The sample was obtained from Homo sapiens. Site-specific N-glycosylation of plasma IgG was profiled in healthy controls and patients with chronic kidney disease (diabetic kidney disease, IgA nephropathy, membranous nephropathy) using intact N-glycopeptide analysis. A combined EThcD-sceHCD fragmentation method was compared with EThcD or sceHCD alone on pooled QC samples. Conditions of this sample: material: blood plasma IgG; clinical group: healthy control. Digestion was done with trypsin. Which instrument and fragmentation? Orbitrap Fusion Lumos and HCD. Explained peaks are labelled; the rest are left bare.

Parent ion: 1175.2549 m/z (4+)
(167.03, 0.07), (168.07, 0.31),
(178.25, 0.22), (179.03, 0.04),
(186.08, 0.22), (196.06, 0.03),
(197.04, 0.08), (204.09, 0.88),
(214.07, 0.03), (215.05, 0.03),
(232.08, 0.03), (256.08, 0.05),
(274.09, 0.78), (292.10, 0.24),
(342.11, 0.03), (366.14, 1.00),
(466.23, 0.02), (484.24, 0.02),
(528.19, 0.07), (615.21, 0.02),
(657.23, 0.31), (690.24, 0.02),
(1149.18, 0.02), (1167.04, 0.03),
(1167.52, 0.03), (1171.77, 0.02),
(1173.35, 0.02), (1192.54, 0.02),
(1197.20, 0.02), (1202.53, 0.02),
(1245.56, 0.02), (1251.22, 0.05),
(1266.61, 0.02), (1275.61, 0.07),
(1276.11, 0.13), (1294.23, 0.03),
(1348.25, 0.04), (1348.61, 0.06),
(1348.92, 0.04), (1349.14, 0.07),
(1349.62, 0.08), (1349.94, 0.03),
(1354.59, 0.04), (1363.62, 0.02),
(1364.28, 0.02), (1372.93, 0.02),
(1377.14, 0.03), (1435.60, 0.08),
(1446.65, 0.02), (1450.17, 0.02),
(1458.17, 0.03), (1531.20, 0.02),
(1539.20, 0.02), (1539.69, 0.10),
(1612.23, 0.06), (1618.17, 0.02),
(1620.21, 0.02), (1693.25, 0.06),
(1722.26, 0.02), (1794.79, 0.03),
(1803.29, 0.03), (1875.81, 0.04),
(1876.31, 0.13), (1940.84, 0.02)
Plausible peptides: unknown
Measured neutral mass: 4696.990 Da